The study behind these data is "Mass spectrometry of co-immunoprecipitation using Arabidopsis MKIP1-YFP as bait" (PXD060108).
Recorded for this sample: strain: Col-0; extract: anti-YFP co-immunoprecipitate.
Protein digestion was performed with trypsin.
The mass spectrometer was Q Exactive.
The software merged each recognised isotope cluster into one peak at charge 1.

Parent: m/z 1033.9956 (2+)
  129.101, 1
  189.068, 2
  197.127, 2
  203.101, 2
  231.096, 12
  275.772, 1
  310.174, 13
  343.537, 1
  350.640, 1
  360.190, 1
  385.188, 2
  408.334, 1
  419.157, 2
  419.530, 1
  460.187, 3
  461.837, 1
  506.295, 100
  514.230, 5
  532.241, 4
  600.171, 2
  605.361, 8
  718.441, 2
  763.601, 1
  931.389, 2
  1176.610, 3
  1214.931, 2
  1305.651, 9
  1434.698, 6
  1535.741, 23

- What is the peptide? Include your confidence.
  1. TEMGLTEEDEDVLVPVYK | high, 99%

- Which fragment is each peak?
  m/z 506.295: y4+
m/z 1535.741: y13+
m/z 310.174: y2+
m/z 231.096: b2+
m/z 1305.651: y11+
m/z 605.361: y5+
m/z 1434.698: y12+
m/z 514.230: b5-H2O+
m/z 532.241: b5+
m/z 1176.610: y10+
m/z 197.127: int. VP
m/z 718.441: y6+
m/z 419.157: b4+
m/z 203.101: a2+
m/z 189.068: int. MG
m/z 360.190: int. PVY
m/z 129.101: y1-H2O+

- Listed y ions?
  y2, y4, y5, y6, y10, y11, y12 and y13.